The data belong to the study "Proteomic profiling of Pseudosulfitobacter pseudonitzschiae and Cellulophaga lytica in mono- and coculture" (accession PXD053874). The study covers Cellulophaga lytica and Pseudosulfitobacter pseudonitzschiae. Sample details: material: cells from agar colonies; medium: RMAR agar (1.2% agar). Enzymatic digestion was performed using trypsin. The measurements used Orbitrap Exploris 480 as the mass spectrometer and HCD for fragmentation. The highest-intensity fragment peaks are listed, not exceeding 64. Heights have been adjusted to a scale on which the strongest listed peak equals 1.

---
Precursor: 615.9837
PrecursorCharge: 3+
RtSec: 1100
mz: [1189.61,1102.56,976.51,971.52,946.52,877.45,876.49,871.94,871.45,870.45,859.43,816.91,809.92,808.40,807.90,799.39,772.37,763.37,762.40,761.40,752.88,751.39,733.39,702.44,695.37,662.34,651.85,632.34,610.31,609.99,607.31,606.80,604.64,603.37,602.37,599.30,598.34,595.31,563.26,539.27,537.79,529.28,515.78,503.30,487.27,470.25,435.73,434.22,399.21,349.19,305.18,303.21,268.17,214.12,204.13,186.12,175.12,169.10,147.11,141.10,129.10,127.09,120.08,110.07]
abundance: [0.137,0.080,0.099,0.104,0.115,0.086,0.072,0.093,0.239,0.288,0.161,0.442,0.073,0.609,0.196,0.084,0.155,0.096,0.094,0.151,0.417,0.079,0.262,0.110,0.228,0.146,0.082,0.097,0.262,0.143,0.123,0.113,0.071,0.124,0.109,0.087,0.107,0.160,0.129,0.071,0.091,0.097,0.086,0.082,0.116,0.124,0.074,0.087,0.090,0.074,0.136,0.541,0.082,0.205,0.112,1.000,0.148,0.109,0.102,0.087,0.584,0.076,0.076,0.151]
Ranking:
* NVQDSIDQGKVVEETGK, strong
Elemental formula: C76H128N22O31; Share of listed intensity explained: 49%; Bonds covered: 14 of 16; Neutral mass: 1844.929 Da; Order taken from the database: N1-V2, G9-K10
Ions assigned:
129.10	y1-H2O
147.11	y1
186.12	a2
204.13	y2
214.12	b2
305.18	y3
434.22	y4
529.28	y10-NH3++
537.79	y10++
563.26	y5
595.31	y11++
651.85	y12++
662.34	y6
695.37	y13++
752.88	y14++
761.40	y7
807.90	y15-H2O++
808.40	y15-NH3++
816.91	y15++
946.52	y9
1189.61	y11